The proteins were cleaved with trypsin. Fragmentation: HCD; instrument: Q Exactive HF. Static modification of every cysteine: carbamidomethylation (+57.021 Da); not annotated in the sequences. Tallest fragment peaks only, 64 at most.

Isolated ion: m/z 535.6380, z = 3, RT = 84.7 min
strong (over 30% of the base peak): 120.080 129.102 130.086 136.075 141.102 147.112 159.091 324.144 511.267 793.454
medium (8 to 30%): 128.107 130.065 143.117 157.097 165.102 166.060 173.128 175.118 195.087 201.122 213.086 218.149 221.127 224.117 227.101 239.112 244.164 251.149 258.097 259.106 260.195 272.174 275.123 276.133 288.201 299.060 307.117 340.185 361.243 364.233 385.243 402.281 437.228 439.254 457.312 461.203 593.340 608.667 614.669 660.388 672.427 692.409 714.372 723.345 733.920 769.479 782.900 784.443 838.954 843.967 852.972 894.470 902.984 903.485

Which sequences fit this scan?
#1 IHIM(+15.99)PDIPEIVLAK	0.99

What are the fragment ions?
{"y1-H2O": 129.102, "y1": 147.112, "y1-NH3": 130.086, "b4": 511.267, "y7": 769.479, "y7^2+": 385.243, "y2-NH3": 201.122, "b6": 723.345, "b2": 251.149, "internal-IPE": 340.185, "b3": 364.233, "internal-PEIV": 439.254, "y6": 672.427, "y2": 218.149}

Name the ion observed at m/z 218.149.
m/z 218.149: y2, the last 2 residues (AK), charge 1+.